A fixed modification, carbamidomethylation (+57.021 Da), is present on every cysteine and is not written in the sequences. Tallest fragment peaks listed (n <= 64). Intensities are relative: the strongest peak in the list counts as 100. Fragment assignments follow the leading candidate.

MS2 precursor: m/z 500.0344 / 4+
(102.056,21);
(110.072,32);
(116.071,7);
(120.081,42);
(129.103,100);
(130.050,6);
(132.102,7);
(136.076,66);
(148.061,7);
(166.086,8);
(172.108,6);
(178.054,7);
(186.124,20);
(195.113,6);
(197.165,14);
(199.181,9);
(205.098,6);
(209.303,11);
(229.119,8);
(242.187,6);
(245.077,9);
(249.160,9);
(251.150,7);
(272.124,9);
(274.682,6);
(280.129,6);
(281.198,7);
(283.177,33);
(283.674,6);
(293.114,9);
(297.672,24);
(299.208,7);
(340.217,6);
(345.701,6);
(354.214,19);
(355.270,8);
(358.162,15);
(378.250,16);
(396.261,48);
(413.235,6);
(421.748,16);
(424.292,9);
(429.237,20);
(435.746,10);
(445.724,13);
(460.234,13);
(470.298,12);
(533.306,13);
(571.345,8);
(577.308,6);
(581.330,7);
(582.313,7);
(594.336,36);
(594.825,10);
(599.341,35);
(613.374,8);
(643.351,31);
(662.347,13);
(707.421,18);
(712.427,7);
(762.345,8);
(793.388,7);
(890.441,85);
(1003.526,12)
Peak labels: 533.306 [y4]; 662.347 [y5 +E]; 793.388 [y6 +M]; 890.441 [y7 +P]; 445.724 [y7^2+]; 1003.526 [y8 +L]; 594.825 [y10^2+ +GK]; 643.351 [y11^2+ +P]; 429.237 [y11^3+]; 242.187 [b2 +KL]; 355.270 [b3 +I]; 470.298 [b4 +D]; 599.341 [b5 +E]; 712.427 [b6 +L]; 129.103 [y1-18]; 116.071 [y2-17^2+]; 581.330 [b5-18]; 582.313 [b5-17]; 571.345 [a5]; 283.177 [internal PGK]; 299.208 [internal GKL]; 358.162 [internal IDE]; 396.261 [internal LPGK]; 102.056 [immonium E]
Best match: KLIDELPGKLPMEERTK
Conf.: confident, 99%
Could also be: none
Mods: none; Precursor error: +2.9 ppm; Matched intensity: 50%; Cleavages seen: 11 of 16

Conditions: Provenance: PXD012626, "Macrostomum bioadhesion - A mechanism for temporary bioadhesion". Material from Macrostomum lignano was analysed. The sample: strain: DV1; material: tail tissue; extract: deglycosylated. Digestion enzyme: Lys-N. Instrument = Q Exactive; fragmentation = HCD.